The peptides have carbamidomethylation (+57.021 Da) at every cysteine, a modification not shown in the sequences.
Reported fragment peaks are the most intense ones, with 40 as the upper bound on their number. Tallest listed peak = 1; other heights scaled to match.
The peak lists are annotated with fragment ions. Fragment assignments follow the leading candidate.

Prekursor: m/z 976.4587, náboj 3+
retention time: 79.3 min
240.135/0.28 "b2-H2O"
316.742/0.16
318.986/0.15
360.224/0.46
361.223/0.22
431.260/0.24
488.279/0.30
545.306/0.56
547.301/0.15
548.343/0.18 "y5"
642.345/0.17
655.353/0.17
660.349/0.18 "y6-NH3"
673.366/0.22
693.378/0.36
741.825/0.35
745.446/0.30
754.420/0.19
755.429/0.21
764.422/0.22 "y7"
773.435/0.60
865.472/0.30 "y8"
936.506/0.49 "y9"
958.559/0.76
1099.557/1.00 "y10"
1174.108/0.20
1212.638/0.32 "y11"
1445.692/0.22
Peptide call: EKQISCDFTEQDAYIYATSESSVKK
Reliability: 90%
PTMs: only the fixed ones
Elemental formula: C126H195N31O47S
Theoretical neutral mass: 2926.3542 Da
Error: +0.0 ppm
Intensity explained: 33%
Organism: Bacillus atrophaeus
Order taken from the database: E1-Y14, S19-E20, S21-K25

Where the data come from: The sample is from Bacillus atrophaeus ATCC 9372. Conditions of this sample: strain: ATCC 9372; material: spores; extract: SDS-PAGE single band, trypsin digest. The protease used was trypsin. Instrument used: Q Exactive HF.